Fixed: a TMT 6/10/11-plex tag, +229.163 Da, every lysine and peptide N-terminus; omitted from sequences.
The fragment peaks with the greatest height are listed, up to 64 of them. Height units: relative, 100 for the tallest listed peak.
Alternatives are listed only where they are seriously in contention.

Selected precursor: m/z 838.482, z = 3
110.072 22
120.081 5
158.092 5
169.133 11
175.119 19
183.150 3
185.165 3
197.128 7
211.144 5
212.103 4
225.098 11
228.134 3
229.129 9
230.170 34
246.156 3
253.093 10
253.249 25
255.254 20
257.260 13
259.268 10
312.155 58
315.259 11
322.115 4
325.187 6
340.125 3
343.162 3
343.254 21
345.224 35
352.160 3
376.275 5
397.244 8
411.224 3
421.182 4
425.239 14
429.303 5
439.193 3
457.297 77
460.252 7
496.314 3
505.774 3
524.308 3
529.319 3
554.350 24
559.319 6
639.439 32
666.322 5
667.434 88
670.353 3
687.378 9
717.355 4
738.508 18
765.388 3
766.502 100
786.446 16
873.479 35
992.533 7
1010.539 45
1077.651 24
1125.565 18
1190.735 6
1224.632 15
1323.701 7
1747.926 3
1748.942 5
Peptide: INPLVPVDLVVDHSVQVDVAR
Posterior probability: 0.99
Chemical formula: C110[13C]4H190N29[15N]O33
Matched intensity: 89%
Stretches of unproven order: P6-D8
Explained peaks:
imm. H: 110.072
y1-NH3: 158.092
internal VP-CO: 169.133
y1: 175.119
internal PL-CO: 183.150
internal VP: 197.128
internal PL: 211.144
internal NP: 212.103
internal HS: 225.098
internal VQ: 228.134
y2-NH3: 229.129
whole tag: 230.170
y2: 246.156
internal DH: 253.093
internal PVD: 312.155
a1: 315.259
internal DHS-H2O: 322.115
internal NPL: 325.187
internal DHS: 340.125
internal QVD: 343.162
b1: 343.254
y3: 345.224
internal VDH: 352.160
internal VPVD: 411.224
internal PVDL: 425.239
a2: 429.303
internal VDHS: 439.193
b2: 457.297
y4: 460.252
y9(2+): 505.774
internal PVDLV: 524.308
b3: 554.350
y5: 559.319
a4: 639.439
b4: 667.434
y6-NH3: 670.353
y6: 687.378
a5: 738.508
b5: 766.502
y7: 786.446
y8: 873.479
y9-H2O: 992.533
y9: 1010.539
b8: 1077.651
y10: 1125.565
b9: 1190.735
y11: 1224.632
y12: 1323.701
y16: 1747.926
y16 iso1: 1748.942

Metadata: Sample from Lathyrus oleraceus subsp. oleraceus. Experimental condition: material: seed protein isolate. Enzyme: trypsin. The measurements were made on Q Exactive.